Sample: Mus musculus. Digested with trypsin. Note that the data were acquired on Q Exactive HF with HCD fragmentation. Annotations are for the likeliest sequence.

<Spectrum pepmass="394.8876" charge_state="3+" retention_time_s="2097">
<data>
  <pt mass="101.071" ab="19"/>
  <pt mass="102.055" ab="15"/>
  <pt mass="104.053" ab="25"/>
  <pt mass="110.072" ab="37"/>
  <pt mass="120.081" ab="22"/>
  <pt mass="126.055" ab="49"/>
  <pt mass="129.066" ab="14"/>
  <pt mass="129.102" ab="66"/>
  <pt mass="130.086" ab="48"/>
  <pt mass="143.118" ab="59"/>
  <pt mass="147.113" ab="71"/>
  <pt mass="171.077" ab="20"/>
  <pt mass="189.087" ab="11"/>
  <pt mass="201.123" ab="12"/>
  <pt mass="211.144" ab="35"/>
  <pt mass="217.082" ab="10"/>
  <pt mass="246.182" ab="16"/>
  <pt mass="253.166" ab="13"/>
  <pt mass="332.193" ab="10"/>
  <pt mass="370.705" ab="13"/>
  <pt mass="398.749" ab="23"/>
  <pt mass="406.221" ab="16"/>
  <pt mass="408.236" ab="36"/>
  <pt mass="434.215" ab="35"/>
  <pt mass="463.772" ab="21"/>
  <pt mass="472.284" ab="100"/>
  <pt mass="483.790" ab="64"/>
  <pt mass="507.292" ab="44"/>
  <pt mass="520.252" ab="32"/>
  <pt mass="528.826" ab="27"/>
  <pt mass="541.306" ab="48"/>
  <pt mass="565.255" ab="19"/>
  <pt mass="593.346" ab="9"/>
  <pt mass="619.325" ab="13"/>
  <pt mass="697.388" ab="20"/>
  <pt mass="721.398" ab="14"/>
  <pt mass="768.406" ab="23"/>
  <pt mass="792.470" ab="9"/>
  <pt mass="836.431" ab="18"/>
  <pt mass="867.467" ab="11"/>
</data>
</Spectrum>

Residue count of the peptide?
10 residues in total.

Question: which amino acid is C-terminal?
Lysine, written K.

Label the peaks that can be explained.
y1 +K	147.11
y2 +V	246.18
y6	697.39
y8++ +IR	483.79
y9++ +D	541.31
b2 +TD	217.08
y1-H2O	129.10
y1-NH3	130.09
a2	189.09
imm Q	101.07
imm E	102.06

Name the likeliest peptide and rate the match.
TDIRPPEQVK
Confidence: high

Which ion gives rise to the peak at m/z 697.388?
Assignment for m/z 697.388: y6, i.e. the last 6 residues (PPEQVK), charge 1+.

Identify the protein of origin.
Neurofilament heavy polypeptide (Nefh, P19246), residues 849 to 858.

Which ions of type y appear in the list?
y1, y2, y6, y8 and y9.